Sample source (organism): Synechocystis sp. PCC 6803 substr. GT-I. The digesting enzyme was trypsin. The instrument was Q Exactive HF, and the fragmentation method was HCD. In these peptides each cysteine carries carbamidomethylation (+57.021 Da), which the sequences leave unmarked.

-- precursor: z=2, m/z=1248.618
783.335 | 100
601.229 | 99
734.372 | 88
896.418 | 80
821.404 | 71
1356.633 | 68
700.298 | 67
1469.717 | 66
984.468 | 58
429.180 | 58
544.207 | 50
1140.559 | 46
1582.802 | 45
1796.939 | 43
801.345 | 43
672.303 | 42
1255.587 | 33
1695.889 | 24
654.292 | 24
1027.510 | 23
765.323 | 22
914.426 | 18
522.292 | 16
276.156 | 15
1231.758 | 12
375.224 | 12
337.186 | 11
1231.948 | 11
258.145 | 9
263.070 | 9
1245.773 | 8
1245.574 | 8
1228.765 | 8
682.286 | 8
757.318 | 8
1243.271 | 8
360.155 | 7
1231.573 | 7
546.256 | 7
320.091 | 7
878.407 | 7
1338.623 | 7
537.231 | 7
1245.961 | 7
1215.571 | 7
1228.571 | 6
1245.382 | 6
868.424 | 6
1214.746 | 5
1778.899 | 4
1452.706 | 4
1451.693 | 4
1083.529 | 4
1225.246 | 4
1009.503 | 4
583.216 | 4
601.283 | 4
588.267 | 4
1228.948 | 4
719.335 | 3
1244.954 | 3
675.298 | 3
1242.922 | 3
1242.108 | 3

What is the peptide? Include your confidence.
(-17.03)-QGLM(+15.99)DGVTLLLTDGVYSPDFVEK [confident, 99%]

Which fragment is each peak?
mz,ion
258.145,y2-H2O
263.070,internal M(+15.99)D
276.156,y2
320.091,internal M(+15.99)DG
360.155,internal PDF
375.224,y3
429.180,b4
522.292,y4
537.231,b6-CH4SO
544.207,b5
583.216,b6-H2O
588.267,internal PDFVE
601.229,b6
672.303,a7
682.286,b7-H2O
700.298,b7
734.372,y6
783.335,b8-H2O
801.345,b8
821.404,y7
896.418,b9-H2O
914.426,b9
984.468,y8
1009.503,b10-H2O
1027.510,b10
1083.529,y9
1140.559,y10
1255.587,y11
1338.623,y12-H2O
1356.633,y12
1451.693,y13-H2O
1452.706,y13-H2O isotope
1469.717,y13
1582.802,y14
1695.889,y15
1796.939,y16